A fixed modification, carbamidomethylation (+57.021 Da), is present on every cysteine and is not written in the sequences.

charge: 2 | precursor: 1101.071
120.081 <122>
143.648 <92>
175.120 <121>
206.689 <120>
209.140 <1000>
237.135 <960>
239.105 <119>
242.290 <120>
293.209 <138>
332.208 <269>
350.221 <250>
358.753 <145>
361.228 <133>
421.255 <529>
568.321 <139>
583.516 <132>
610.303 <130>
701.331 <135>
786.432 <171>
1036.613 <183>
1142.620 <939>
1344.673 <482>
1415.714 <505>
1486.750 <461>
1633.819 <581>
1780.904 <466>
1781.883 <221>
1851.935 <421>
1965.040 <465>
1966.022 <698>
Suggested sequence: HVLAFFAASDGIVNENLVER, 0.90
Mods: none | Chemical formula: C99H153N27O30 | Monoisotopic mass: 2200.1277 Da | Explained intensity: 79% | Cleavages seen: 9 of 19 | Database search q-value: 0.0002 | Measured neutral mass: 2200.127 Da | Residues whose order the peaks leave open: H1-V2, S9-D10, G11-E19
Matched peaks: imm. F = 120.081, y1 = 175.120, a2 = 209.140, b2 = 237.135, b3-H2O = 332.208, b3 = 350.221, b4 = 421.255, b5 = 568.321, b7 = 786.432, y10 = 1142.620, y12 = 1344.673, y13 = 1415.714, y14 = 1486.750, y15 = 1633.819, y16 = 1780.904, b17-NH3 = 1781.883, y17 = 1851.935, y18 = 1965.040

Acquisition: The study covers Spodoptera frugiperda and Trichoplusia ni. Protein cleavage by trypsin. Fragment m/z values are singly charged equivalents where a charge could be assigned, and as recorded otherwise.